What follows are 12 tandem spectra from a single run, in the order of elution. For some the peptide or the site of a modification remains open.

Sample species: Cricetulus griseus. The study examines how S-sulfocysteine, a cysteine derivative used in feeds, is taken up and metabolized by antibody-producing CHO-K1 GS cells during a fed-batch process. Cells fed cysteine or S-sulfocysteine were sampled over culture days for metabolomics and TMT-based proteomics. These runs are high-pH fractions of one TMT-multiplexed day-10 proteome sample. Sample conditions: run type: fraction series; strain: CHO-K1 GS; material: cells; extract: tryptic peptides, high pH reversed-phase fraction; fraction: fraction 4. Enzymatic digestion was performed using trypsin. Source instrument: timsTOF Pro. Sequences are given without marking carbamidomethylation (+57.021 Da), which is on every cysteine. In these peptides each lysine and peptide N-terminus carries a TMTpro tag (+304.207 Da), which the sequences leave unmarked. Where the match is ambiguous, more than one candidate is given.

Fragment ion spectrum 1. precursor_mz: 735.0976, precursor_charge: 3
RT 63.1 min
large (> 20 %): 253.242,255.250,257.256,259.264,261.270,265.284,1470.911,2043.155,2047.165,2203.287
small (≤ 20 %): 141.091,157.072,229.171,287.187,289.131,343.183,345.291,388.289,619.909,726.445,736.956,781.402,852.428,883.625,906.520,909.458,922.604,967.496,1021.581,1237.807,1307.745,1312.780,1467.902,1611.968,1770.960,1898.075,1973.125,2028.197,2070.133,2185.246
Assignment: SGGSSTAGGPGSLKK (prob. 90%)
Peak labels: {"883.625": "y2", "1237.807": "y6", "906.520": "y14(2+)", "781.402": "b6", "852.428": "b7", "909.458": "b8", "2203.287": "precursor"}

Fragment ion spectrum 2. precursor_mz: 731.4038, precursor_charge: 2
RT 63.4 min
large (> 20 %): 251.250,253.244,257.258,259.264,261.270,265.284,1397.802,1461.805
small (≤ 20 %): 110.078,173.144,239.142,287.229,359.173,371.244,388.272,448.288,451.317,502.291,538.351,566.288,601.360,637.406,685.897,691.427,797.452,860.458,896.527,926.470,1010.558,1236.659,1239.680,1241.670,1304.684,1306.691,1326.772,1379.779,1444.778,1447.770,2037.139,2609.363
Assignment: M(ox)NVCVSK (prob. 90%)
Peak labels: {"451.317": "y1", "538.351": "y2", "797.452": "y4", "896.527": "y5", "1010.558": "y6", "566.288": "b2", "502.291": "b2-CH4SO", "601.360": "b3-CH4SO", "860.458": "b5-CH4SO", "1461.805": "precursor"}

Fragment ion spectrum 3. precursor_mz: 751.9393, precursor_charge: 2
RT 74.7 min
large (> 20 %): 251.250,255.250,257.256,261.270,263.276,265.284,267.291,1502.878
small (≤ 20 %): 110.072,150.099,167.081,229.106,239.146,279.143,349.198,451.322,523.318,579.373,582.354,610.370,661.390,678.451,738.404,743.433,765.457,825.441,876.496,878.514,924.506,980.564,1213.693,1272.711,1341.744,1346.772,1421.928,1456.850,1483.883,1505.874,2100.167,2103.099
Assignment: AFSQSVQK (prob. 90%)
Peak labels: {"451.322": "y1", "579.373": "y2", "678.451": "y3", "980.564": "y6", "523.318": "b2", "738.404": "b4", "825.441": "b5", "924.506": "b6", "876.496": "y5-NH3", "582.354": "a3", "743.433": "precursor-NH3(2+)", "1502.878": "precursor"}

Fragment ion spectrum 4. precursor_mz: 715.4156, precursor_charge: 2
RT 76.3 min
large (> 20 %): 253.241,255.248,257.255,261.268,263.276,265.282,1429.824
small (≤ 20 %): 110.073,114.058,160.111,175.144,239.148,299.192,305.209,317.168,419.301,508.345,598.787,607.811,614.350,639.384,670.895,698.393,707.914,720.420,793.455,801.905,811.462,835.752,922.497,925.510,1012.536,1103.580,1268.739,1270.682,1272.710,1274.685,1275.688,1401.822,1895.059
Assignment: LSNTAMGK (prob. 90%)
Peak labels: {"508.345": "y2", "639.384": "y3", "811.462": "y5", "925.510": "y6", "1012.536": "y7", "720.420": "b4", "922.497": "b6", "793.455": "y5-H2O", "1429.824": "precursor"}

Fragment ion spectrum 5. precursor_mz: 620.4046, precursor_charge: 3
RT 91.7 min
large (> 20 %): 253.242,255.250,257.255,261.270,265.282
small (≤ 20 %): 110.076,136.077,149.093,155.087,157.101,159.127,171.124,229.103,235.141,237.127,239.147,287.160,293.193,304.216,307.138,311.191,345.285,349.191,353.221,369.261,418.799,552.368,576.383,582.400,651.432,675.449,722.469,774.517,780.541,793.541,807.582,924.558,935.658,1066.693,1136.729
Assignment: KVVMAAVTK (prob. 90%)
Peak labels: {"552.368": "y2", "651.432": "y3", "722.469": "y4", "924.558": "y6", "369.261": "b1(2+)", "418.799": "b2(2+)", "935.658": "b3", "1066.693": "b4", "353.221": "y4-NH3(2+)"}

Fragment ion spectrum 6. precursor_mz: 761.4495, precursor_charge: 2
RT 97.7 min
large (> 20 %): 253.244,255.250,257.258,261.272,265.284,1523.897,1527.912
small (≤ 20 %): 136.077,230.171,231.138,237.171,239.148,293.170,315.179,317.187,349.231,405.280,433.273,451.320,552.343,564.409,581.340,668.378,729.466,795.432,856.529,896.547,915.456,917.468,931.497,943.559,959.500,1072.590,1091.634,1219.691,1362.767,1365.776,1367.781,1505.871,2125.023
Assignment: QFSQYIK (prob. 90%)
Peak labels: {"451.320": "y1", "564.409": "y2", "433.273": "b1", "795.432": "b4", "1072.590": "y6-NH3", "405.280": "a1", "552.343": "a2", "136.077": "imm Y"}

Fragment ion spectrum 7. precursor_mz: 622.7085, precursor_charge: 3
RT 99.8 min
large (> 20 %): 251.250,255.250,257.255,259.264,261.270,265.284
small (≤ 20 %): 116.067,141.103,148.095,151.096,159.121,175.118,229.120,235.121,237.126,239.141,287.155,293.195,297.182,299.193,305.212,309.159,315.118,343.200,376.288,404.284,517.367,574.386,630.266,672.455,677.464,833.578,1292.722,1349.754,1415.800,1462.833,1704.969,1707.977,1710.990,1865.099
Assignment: VLGPCSDILKR (prob. 90%)
Peak labels: {"175.118": "y1", "833.578": "y4", "1292.722": "y8", "1349.754": "y9", "1462.833": "y10", "404.284": "b1", "517.367": "b2", "574.386": "b3", "376.288": "a1", "305.212": "whole tag"}

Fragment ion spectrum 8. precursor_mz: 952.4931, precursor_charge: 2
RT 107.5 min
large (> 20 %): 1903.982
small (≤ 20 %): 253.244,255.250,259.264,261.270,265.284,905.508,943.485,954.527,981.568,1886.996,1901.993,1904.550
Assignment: WSSNGYFYSGK (prob. 60%)
Peak labels: {"905.508": "y5", "943.485": "precursor-H2O(2+)", "1903.982": "precursor"}

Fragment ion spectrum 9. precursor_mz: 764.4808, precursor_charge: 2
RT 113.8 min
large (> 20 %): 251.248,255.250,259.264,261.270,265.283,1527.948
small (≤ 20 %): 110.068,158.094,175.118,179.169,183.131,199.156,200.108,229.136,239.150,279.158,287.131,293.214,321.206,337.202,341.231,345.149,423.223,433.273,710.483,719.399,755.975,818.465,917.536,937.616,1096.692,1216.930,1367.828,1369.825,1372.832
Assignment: QSAGAVVIILPR (prob. 90%)
Peak labels: {"175.118": "y1", "710.483": "y6", "937.616": "y9", "433.273": "b1", "719.399": "b5", "818.465": "b6", "917.536": "b7", "158.094": "y1-NH3", "1527.948": "precursor"}

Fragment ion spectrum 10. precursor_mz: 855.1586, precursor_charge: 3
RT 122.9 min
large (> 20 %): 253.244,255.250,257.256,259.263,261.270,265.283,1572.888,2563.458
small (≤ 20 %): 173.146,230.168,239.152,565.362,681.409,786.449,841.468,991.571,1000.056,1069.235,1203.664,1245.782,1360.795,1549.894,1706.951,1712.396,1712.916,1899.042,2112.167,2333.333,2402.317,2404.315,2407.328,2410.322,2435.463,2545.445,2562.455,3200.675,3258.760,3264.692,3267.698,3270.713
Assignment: FLTFKDPDPTEVNK (prob. 90%)
Peak labels: {"991.571": "y6", "1203.664": "y8", "2112.167": "y13", "565.362": "b2", "1245.782": "b5", "1360.795": "b6", "1572.888": "b8", "1000.056": "b12(2+)", "2563.458": "precursor"}

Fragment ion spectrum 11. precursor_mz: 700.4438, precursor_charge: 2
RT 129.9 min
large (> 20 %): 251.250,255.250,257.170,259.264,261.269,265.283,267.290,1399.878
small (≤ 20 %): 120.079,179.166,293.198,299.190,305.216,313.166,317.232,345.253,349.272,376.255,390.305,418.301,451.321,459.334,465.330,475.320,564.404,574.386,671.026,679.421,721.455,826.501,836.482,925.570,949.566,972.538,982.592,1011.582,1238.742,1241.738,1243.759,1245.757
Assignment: IGVFDLK (prob. 90%)
Peak labels: {"451.321": "y1", "564.404": "y2", "679.421": "y3", "826.501": "y4", "925.570": "y5", "982.592": "y6", "418.301": "b1", "475.320": "b2", "574.386": "b3", "721.455": "b4", "836.482": "b5", "949.566": "b6", "390.305": "a1", "1399.878": "precursor", "120.079": "imm F", "305.216": "whole tag"}

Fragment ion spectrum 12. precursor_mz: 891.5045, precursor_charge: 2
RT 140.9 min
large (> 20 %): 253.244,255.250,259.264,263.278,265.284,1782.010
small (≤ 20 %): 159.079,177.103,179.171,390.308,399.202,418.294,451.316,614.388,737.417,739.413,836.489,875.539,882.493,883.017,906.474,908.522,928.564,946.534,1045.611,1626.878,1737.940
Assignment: LGFDVAFNYK (prob. 90%)
Peak labels: {"451.316": "y1", "614.388": "y2", "946.534": "y5", "1045.611": "y6", "418.294": "b1", "737.417": "b4", "836.489": "b5", "390.308": "a1", "882.493": "precursor-H2O(2+)", "1782.010": "precursor"}